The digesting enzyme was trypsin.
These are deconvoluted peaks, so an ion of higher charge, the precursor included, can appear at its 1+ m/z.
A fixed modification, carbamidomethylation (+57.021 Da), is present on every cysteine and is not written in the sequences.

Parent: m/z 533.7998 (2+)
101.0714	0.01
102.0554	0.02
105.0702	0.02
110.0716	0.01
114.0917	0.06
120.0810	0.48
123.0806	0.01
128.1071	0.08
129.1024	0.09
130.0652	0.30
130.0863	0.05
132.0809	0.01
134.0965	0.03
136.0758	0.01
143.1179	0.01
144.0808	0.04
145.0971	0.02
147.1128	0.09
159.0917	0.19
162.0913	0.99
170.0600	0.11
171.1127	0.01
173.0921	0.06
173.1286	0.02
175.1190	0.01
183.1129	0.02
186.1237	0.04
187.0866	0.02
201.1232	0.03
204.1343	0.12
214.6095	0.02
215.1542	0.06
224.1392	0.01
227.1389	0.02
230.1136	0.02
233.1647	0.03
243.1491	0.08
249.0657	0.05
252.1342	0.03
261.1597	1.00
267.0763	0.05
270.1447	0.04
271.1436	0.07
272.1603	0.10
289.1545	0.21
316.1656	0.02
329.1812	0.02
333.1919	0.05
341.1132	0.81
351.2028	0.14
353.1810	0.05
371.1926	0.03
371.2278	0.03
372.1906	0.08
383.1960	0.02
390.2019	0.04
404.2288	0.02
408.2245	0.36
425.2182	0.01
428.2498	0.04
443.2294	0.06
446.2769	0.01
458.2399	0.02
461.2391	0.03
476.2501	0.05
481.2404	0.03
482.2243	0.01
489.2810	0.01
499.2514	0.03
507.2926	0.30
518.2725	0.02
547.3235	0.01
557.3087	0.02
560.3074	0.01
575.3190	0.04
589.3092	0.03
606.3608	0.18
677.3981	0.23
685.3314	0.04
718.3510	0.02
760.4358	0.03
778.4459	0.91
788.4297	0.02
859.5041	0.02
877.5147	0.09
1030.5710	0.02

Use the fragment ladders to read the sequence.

The precursor has m/z 533.7998 and charge 2+, which gives a neutral mass of 1065.585 Da.

y-ion ladder, read starting at the C-terminus, from H2O plus a proton (19.018):
y1 147.1128: +128.0950 = K
y2 204.1343: +57.0215 = G
y3 351.2028: +147.0685 = F
y4 408.2245: +57.0217 = G
y5 507.2926: +99.0681 = V
y6 606.3608: +99.0682 = V
y7 677.3981: +71.0373 = A
y8 778.4459: +101.0478 = T
y9 877.5147: +99.0688 = V
Between the last y ion and the whole peptide (MH+): 189.08 = F with the terminal +42.01

From a start of one proton (1.007), the b ions read from the N-terminal end:
b? 289.1545: +288.1472 = a gap (residues unknown)
b? 390.2019: +101.0474 = T
b? 461.2391: +71.0372 = A
b? 560.3074: +99.0683 = V

The peptide comes out as [+42.0106]-FVTAVVGFGK, calculated mass 1065.586 Da.

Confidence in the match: fairly high, 85%
Labelled peaks:
a(2): 261.1597
a(1): 162.0913
y(8): 778.4459
Imm-F: 120.0810
y(4): 408.2245
y(5): 507.2926
y(7): 677.3981
b(2): 289.1545
y(6): 606.3608
y(3): 351.2028
y(2): 204.1343
internal VTA: 272.1603
y(1): 147.1128
y(9): 877.5147
y(1)-H2O: 129.1024
b(3)-H2O: 372.1906
b(2)-H2O: 271.1436
internal TA: 173.0921
b(4)-H2O: 443.2294
y(3)-H2O: 333.1919
y(1)-NH3: 130.0863
y(2)-H2O: 186.1237
b(3): 390.2019
internal VTAV: 371.2278
y(8)-H2O: 760.4358
internal VT: 201.1232
b(4): 461.2391
internal TA-CO: 145.0971
y(9)-H2O: 859.5041
internal VT-H2O: 183.1129
internal VT-CO: 173.1286
b(5): 560.3074
internal AV: 171.1127
internal AV-CO: 143.1179